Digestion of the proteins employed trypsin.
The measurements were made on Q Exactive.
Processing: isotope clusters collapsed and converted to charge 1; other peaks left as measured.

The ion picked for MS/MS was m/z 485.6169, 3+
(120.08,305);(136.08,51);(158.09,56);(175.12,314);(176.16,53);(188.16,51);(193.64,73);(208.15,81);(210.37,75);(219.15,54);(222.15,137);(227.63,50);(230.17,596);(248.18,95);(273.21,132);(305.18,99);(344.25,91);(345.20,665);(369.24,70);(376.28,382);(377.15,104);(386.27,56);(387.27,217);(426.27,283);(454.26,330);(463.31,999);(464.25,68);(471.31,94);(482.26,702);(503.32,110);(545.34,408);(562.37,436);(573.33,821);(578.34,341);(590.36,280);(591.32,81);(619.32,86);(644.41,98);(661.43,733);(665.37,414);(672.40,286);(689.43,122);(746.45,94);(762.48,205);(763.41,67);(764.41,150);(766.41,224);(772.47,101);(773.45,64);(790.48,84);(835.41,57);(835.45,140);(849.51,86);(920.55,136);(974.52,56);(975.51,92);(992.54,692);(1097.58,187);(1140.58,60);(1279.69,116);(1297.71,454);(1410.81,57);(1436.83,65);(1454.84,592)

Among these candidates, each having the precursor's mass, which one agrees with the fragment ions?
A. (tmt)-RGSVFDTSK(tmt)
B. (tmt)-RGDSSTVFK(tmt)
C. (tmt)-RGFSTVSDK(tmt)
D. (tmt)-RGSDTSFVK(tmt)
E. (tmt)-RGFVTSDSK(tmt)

E: (tmt)-RGFVTSDSK(tmt).

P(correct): 99%
Fragment ions:
463.31,y2
573.33,b3-17
661.43,a4
992.54,b7
230.17,cleaved tag
1454.84,precursor
562.37,a3
665.37,y4
376.28,y1
578.34,y3
120.08,immonium F
672.40,b4-17
426.27,b2-17
590.36,b3
766.41,y5
762.48,a5
222.15,b2^2
689.43,b4
772.47,b5-18
975.51,b7-17
790.48,b5
193.64,b1^2
773.45,b5-17
386.27,b1
974.52,b7-18